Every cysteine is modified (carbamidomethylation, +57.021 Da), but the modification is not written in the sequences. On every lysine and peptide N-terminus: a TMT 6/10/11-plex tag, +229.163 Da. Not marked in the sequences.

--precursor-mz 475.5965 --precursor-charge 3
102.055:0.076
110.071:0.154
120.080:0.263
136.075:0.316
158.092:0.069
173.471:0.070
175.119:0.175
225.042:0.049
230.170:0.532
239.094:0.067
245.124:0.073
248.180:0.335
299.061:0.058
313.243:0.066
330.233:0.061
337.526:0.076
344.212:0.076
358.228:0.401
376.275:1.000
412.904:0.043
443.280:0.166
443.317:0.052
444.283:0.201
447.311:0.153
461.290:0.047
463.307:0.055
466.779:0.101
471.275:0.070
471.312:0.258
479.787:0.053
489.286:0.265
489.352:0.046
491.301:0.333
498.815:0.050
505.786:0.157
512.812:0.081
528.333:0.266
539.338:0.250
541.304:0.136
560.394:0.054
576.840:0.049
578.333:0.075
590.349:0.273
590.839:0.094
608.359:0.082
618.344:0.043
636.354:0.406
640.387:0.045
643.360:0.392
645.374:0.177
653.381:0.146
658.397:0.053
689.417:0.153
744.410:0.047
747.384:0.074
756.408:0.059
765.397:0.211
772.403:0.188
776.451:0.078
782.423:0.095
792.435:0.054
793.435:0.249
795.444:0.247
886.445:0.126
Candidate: QLGN(+0.98)ENYK (confidence 0.99)
Mods: deamidation on N4
Formula: C57[13C]8H103N13[15N]2O20
Mass error: -2.5 ppm
Bonds covered: 7 of 7
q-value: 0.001
Protein: Putative heat shock protein (CTHT_0055270, G0SBY8)
Residues whose order the peaks leave open: none
Fragment assignments:
102.055:0.076 = imm(E)
110.071:0.154 = ?
120.080:0.263 = ?
136.075:0.316 = imm(Y)
158.092:0.069 = ?
173.471:0.070 = ?
175.119:0.175 = ?
225.042:0.049 = ?
230.170:0.532 = whole tag
239.094:0.067 = ?
245.124:0.073 = ?
248.180:0.335 = ?
299.061:0.058 = ?
313.243:0.066 = ?
330.233:0.061 = a(1)
337.526:0.076 = ?
344.212:0.076 = ?
358.228:0.401 = b(1)
376.275:1.000 = y(1)
412.904:0.043 = ?
443.280:0.166 = ?
443.317:0.052 = a(2)
444.283:0.201 = ?
447.311:0.153 = ?
461.290:0.047 = ?
463.307:0.055 = ?
466.779:0.101 = ?
471.275:0.070 = ?
471.312:0.258 = b(2)
479.787:0.053 = ?
489.286:0.265 = ?
489.352:0.046 = ?
491.301:0.333 = ?
498.815:0.050 = ?
505.786:0.157 = ?
512.812:0.081 = ?
528.333:0.266 = b(3)
539.338:0.250 = y(2)
541.304:0.136 = ?
560.394:0.054 = ?
576.840:0.049 = ?
578.333:0.075 = ?
590.349:0.273 = ?
590.839:0.094 = ?
608.359:0.082 = ?
618.344:0.043 = ?
636.354:0.406 = y(3)-NH3
640.387:0.045 = ?
643.360:0.392 = b(4)
645.374:0.177 = ?
653.381:0.146 = y(3)
658.397:0.053 = ?
689.417:0.153 = ?
744.410:0.047 = a(5)
747.384:0.074 = ?
756.408:0.059 = ?
765.397:0.211 = y(4)-NH3
772.403:0.188 = b(5)
776.451:0.078 = ?
782.423:0.095 = y(4)
792.435:0.054 = ?
793.435:0.249 = ?
795.444:0.247 = ?
886.445:0.126 = b(6)

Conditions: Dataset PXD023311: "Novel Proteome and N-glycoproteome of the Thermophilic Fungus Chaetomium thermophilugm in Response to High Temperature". Sampled organism(s): Thermochaetoides thermophila. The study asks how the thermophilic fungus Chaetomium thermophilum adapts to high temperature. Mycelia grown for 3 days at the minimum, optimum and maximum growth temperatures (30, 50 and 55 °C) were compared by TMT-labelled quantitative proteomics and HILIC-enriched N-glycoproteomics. Experimental condition: strain: CGMCC 3.17990; material: mycelium; medium: CCM medium; time: 3 days growth; temperature: 30, 50 and 55 °C mixed in one TMT set; fraction: 10. Digestion: trypsin. The peptide ions were fragmented by HCD; the mass spectrometer was Q Exactive Plus.